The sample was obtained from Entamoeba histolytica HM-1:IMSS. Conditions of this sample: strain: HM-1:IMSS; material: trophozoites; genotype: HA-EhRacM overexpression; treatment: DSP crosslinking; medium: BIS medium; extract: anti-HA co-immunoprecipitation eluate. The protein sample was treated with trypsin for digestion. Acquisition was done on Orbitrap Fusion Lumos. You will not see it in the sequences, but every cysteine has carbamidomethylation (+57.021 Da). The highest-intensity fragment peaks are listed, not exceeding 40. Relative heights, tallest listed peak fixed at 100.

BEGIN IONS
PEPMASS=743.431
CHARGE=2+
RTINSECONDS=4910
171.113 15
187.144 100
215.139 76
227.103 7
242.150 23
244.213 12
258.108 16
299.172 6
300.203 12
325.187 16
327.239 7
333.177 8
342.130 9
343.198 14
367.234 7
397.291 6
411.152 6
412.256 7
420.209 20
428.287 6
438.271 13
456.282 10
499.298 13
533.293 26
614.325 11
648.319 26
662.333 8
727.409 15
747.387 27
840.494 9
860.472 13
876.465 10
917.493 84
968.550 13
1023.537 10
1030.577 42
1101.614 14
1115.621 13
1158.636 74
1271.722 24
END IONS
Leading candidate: TLIGALGLVDLSGEK
Confidence: 99%
Other contenders: none
Modified residues: none | Chemical formula: C66H116N16O22 | Theoretical neutral mass: 1484.8450 Da | Bond coverage: 11 of 14 | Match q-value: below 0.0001 | From protein: Ral GTPase-activating protein subunit alpha/beta N-terminal domain-containing protein (EHI_170170, C4M1D9) | Organism: Entamoeba histolytica | Order not fixed by the main ion series: T1-L2, G13-K15
Fragment annotation:
mz,ion
171.113,int(IG)
187.144,a2
215.139,b2
242.150,int(IGA)
299.172,int(GALG)
333.177,y3
367.234,b4-H2O
420.209,y4
428.287,a5
438.271,b5-H2O
456.282,b5
533.293,y5
648.319,y6
747.387,y7
860.472,y8
917.493,y9
1030.577,y10
1101.614,y11
1158.636,y12
1271.722,y13